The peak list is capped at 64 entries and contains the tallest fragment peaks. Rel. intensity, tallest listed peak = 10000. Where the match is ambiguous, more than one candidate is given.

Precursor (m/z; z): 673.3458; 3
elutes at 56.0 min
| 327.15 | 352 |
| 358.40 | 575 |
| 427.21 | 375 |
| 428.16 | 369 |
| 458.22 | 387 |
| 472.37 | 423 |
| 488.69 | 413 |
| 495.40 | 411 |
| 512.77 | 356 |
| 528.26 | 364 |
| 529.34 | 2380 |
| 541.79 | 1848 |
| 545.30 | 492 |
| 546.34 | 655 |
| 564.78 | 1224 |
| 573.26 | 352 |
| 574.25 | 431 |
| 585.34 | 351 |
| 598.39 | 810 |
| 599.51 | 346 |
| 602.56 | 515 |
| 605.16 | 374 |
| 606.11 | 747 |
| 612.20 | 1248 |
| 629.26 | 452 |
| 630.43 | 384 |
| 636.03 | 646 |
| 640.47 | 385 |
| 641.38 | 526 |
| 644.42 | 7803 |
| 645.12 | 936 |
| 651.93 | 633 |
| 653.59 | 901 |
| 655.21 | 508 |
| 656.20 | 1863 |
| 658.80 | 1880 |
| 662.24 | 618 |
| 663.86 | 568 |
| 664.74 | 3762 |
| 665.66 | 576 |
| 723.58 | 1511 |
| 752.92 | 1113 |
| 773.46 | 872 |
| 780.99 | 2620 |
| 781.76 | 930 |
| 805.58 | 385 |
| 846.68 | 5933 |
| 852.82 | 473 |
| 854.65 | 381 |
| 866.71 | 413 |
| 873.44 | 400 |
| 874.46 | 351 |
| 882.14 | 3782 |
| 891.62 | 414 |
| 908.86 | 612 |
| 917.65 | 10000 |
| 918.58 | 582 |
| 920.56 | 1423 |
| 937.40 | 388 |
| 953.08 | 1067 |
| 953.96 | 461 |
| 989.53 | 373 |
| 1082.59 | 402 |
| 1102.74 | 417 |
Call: LAAAMDSYIPMPERPIDK
Confidence in the match: very high
Precursor mass error: +7.1 ppm
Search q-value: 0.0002
Measured neutral mass: 2017.016 Da
Residues whose order the peaks leave open: S7-Y8, P10-R14, P15-K18
Peak labels:
m/z 917.65: y16(2+)
m/z 846.68: y14(2+)
m/z 882.14: y15(2+)
m/z 780.99: y13(2+)
m/z 541.79: y9(2+)
m/z 723.58: y12(2+)
m/z 612.20: y16(3+)
m/z 564.78: y14(3+)
m/z 953.08: y17(2+)
m/z 598.39: y10(2+)
m/z 472.37: y4
m/z 1082.59: y9
m/z 458.22: b5
m/z 327.15: b4
m/z 573.26: b6

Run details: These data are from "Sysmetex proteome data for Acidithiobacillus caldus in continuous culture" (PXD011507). Taxonomy: Acidithiobacillus caldus. Reference proteome of the acidophilic sulfur-oxidising bacterium Acidithiobacillus caldus grown axenically in continuous culture, part of a biomining project studying planktonic and biofilm cells of single and mixed acidophile cultures on chalcopyrite. Sample details: strain: DSM 8584; genome: GCF_000175575.2; setting: axenic continuous culture, 38 °C; medium: Mackintosh basal salt medium with 5 mM potassium tetrathionate, pH 2.0. Proteins were proteolysed with trypsin. Fragmentation: CID; instrument: LTQ Orbitrap Elite. The fragment scans are low resolution (about ±0.5 m/z).